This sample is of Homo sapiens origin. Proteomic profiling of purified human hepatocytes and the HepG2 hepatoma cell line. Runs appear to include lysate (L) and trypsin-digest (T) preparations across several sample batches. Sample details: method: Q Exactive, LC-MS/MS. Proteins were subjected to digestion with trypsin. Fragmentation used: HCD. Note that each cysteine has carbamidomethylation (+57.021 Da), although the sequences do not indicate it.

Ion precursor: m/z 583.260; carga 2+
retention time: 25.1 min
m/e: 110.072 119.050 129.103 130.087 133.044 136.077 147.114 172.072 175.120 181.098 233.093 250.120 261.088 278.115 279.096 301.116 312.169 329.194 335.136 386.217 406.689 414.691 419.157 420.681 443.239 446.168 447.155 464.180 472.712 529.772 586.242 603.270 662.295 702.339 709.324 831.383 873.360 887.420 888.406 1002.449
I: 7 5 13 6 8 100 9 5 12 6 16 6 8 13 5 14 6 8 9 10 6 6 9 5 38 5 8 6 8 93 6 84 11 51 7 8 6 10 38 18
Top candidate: YNGQ[+0.9840]VCGGPGR (prob. 99%)
Modified residues: deamidation on Q4
Formula: C47H72N16O17S
Calculated monoisotopic mass: 1164.4982 Da
Share of listed intensity explained: 67%
Bonds covered: 9 of 10
Precursor neutral mass: 1164.505 Da
Marked peaks: 133.044 [imm. C(cam)]; 136.077 [imm. Y]; 172.072 [NG internal]; 175.120 [y1]; 250.120 [a2]; 261.088 [b2-NH3]; 278.115 [b2]; 301.116 [NGQ[+0.9840] internal]; 312.169 [y3-NH3]; 329.194 [y3]; 335.136 [b3]; 386.217 [y4]; 443.239 [y5]; 446.168 [b4-H2O]; 447.155 [b4-NH3]; 464.180 [b4]; 586.242 [y6-NH3]; 603.270 [y6]; 702.339 [y7]; 831.383 [y8]; 888.406 [y9]; 1002.449 [y10]